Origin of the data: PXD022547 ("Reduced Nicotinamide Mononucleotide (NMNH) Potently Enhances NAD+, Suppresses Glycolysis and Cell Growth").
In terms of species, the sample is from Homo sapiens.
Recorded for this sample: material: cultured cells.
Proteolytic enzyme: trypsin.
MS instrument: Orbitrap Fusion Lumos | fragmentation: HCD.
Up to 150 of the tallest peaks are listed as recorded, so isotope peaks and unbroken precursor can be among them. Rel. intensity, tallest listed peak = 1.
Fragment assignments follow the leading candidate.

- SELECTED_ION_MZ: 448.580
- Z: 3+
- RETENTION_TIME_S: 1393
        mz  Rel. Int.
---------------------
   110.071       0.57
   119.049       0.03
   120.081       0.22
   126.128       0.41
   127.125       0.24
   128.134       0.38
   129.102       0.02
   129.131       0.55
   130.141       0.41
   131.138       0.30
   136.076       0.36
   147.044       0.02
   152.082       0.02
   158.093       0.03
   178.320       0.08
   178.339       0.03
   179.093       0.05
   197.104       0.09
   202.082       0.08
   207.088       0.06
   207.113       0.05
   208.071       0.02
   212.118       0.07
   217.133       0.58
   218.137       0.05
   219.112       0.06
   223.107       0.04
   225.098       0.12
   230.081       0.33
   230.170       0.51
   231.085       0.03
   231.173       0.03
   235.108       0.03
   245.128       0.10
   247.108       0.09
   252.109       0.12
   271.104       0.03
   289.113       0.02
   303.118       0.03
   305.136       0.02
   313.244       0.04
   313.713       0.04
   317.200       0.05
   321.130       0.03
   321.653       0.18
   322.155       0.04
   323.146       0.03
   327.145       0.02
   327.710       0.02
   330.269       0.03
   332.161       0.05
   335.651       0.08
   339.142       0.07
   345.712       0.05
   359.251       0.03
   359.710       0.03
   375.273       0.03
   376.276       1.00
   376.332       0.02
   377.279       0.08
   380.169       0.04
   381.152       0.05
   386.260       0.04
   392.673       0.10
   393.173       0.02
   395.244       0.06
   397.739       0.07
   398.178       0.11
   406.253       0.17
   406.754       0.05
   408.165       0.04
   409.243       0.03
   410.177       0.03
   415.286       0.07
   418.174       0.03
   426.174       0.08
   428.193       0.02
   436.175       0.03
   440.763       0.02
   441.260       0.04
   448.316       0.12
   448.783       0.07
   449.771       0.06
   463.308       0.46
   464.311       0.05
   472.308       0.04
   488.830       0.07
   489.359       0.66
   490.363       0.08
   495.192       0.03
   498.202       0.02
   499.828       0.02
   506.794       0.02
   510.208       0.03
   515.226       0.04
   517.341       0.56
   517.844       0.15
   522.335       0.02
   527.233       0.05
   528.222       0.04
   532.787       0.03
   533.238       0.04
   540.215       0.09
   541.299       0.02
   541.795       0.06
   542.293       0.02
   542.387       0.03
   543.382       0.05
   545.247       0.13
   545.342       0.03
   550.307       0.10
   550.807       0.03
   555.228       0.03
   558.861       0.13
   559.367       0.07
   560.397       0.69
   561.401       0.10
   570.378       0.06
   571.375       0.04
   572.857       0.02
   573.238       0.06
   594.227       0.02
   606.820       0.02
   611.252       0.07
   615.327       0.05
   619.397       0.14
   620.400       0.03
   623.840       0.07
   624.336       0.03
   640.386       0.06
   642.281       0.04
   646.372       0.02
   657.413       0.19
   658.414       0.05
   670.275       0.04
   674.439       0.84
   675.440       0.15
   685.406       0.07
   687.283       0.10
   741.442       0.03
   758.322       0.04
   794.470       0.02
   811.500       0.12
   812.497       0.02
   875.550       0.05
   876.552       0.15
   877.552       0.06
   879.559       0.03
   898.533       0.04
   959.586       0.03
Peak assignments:
376.276 y1
489.359 y2
560.397 y3
674.439 y4
811.500 y5
406.253 y5^2
898.533 y6
506.794 y7^2
550.307 y8^2
623.840 y9^2
245.128 b2
332.161 b3
533.238 b5
335.651 b6^2
392.673 b7^2
428.193 b8^2
359.251 y1-NH3
542.387 y3-H2O
657.413 y4-NH3
794.470 y5-NH3
397.739 y5-NH3^2
440.763 y6-H2O^2
441.260 y6-NH3^2
541.299 y8-H2O^2
541.795 y8-NH3^2
615.327 y9-NH3^2
515.226 b5-H2O
217.133 a2
197.104 internal SH-CO
202.082 internal SN
207.088 internal SH-H2O
207.113 internal FS-CO
225.098 internal SH
235.108 internal FS
252.109 internal HN
271.104 internal SNS-H2O
289.113 internal SNS
321.130 internal NSH-H2O
323.146 internal HNA
339.142 internal NSH
410.177 internal SHNA
426.174 internal SNSH
110.071 imm. H
120.081 imm. F
230.170 tag ion
126.128 reporter
127.125 reporter
128.134 reporter
129.131 reporter
130.141 reporter
131.138 reporter
218.137 a2 iso1
231.173 tag ion iso1
377.279 y1 iso1
393.173 b7^2 iso1
406.754 y5^2 iso1
490.363 y2 iso1
542.293 y8-NH3^2 iso1
550.807 y8^2 iso1
561.401 y3 iso1
624.336 y9^2 iso1
658.414 y4-NH3 iso1
675.440 y4 iso1
812.497 y5 iso1
Proposed peptide: PFSNSHNALK(tmt)
Probability correct: 99%
Competing matches: n/a
Mods: a TMT 6/10/11-plex tag on K10 | Share of listed intensity explained: 64% | Bond coverage: 9 of 9 | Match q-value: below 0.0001 | Measured neutral mass: 1342.718 Da